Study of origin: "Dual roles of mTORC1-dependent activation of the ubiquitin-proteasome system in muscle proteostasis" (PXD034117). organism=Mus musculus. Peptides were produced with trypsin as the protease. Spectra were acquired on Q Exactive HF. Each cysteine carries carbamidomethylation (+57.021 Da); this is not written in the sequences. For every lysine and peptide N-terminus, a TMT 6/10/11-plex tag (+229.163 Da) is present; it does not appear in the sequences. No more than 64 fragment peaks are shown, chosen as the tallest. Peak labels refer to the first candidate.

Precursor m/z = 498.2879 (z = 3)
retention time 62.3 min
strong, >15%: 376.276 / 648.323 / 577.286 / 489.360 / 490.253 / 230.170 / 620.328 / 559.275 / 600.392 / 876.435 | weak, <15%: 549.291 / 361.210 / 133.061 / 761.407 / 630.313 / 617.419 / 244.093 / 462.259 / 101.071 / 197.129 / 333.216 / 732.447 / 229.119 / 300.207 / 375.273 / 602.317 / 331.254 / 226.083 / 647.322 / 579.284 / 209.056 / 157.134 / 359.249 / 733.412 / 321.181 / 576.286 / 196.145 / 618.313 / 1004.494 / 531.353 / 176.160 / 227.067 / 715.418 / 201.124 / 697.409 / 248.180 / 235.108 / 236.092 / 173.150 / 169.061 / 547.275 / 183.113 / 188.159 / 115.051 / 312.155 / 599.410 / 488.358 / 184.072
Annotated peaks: imm Q at 101.071; LD-CO internal at 201.124; LD internal at 229.119; whole tag at 230.170; DQ internal at 244.093; a1 at 333.216; y1-NH3 at 359.249; b1 at 361.210; y1 at 376.276; a2 at 462.259; y2 at 489.360; b2 at 490.253; a3 at 549.291; b3-H2O at 559.275; b3 at 577.286; y3-H2O at 599.410; y3-NH3 at 600.392; y3 at 617.419; a4 at 620.328; b4-H2O at 630.313; b4 at 648.323; y4-NH3 at 715.418; y4 at 732.447; a5 at 733.412; b5 at 761.407; b6 at 876.435; b7 at 1004.494
Proposed peptides:
* MESALDQLK, 0.99
Error: +3.1 ppm; Share of listed intensity explained: 86%; Species: Mus musculus